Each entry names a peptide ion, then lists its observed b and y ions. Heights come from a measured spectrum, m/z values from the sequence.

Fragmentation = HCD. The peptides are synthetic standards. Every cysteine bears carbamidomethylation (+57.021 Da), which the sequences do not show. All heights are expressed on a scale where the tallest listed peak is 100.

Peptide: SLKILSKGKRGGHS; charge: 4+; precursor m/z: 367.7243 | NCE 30
106.050,35 (y1)
201.123,26 (b2)
243.109,8 (y2)
276.160,2 (y8³⁺)
305.170,8 (y9³⁺)
321.178,2 (y6²⁺)
329.218,15 (b3)
342.865,7 (y10³⁺)
349.688,76 (y7²⁺)
357.152,4 (y4)
380.560,10 (y11³⁺)
413.736,100 (y8²⁺)
423.258,62 (y12³⁺)
442.302,55 (b4)
454.949,27 (b13³⁺)
457.252,96 (y9²⁺)
460.953,52 (y13³⁺)
513.253,7 (y5)
513.794,90 (y10²⁺)
555.386,7 (b5)
570.336,66 (y11²⁺)
634.383,7 (y12²⁺)
641.348,5 (y6)
698.369,60 (y7)
826.464,15 (y8)
913.496,11 (y9)

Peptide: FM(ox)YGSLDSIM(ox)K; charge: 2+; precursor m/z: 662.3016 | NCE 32
147.113,8 (y1)
294.148,45 (y2)
295.111,90 (b2)
407.232,10 (y3)
458.174,8 (b3)
494.264,29 (y4)
515.196,1 (b4)
588.767,8 (y10²⁺)
609.291,20 (y5)
722.375,13 (y6)
809.407,19 (y7)
866.429,56 (y8)
1029.492,100 (y9)
1176.527,1 (y10)

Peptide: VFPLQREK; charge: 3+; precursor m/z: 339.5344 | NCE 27
147.113,8 (y1)
247.144,8 (b2)
337.203,5 (y5²⁺)
385.730,100 (y6²⁺)
432.257,3 (y3)
459.264,15 (y7²⁺)
560.315,39 (y4)
673.399,46 (y5)
770.452,6 (y6)

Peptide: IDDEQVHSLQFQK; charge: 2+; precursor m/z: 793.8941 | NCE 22
147.113,11 (y1)
229.118,1 (b2)
275.171,10 (y2)
344.145,3 (b3)
422.240,18 (y3)
473.188,6 (b4)
550.298,12 (y4)
557.804,5 (y9²⁺)
601.246,11 (b5)
622.325,19 (y10²⁺)
656.812,2 (b11²⁺)
663.382,7 (y5)
679.839,100 (y11²⁺)
700.315,19 (b6)
720.841,11 (b12²⁺)
737.352,19 (y12²⁺)
750.414,27 (y6)
837.374,21 (b7)
887.473,54 (y7)
924.406,7 (b8)
986.542,14 (y8)
1037.490,10 (b9)
1114.600,7 (y9)
1165.548,19 (b10)
1312.617,12 (b11)
1440.675,11 (b12)